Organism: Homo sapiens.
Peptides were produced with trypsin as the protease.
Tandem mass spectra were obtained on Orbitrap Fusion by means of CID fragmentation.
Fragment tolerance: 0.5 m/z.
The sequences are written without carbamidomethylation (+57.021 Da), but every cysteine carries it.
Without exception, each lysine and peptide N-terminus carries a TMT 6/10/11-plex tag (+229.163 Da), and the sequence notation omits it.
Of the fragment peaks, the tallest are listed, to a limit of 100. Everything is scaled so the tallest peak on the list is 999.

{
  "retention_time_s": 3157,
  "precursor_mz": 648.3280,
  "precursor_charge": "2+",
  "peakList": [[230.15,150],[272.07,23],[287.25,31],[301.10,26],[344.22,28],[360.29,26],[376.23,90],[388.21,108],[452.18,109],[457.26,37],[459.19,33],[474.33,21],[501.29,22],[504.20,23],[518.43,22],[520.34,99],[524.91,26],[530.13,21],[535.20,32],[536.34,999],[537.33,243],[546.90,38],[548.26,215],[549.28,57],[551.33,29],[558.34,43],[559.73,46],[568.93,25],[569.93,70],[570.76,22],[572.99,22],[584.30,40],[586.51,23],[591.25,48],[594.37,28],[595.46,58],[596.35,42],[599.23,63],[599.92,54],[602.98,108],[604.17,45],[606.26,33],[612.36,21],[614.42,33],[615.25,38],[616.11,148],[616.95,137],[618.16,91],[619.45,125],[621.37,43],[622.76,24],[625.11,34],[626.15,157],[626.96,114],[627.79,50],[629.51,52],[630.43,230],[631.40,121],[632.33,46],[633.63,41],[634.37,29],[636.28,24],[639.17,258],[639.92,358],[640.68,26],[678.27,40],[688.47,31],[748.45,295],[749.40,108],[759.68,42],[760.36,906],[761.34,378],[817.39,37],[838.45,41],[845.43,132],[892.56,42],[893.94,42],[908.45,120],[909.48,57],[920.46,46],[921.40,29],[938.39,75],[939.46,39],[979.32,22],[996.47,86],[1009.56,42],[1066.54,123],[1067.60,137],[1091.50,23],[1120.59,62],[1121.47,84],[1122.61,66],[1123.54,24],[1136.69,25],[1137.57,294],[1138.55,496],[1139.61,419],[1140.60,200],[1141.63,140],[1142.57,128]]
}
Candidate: GTCPDCK [fairly high]
Modifications: only the fixed ones | Calculated monoisotopic mass: 1294.6415 Da | Explained intensity: 40% | From protein: NFX1-type zinc finger-containing protein 1 (ZNFX1, Q9P2E3) | Residues: 1867-1873 | Order not shown by the fragments: P4-D5
Interpreted peaks: 287.25 = b1, 360.29 = a2, 376.23 = y1, 388.21 = b2, 520.34 = a3, 536.34 = y2, 537.33 = y2 M+1, 548.26 = b3, 549.28 = b3 M+1, 634.37 = y3-17, 639.17 = p-18^2, 748.45 = y4, 749.40 = y4 M+1, 760.36 = b5, 761.34 = b5 M+1, 908.45 = y5, 909.48 = y5 M+1, 920.46 = b6, 921.40 = b6 M+1, 1009.56 = y6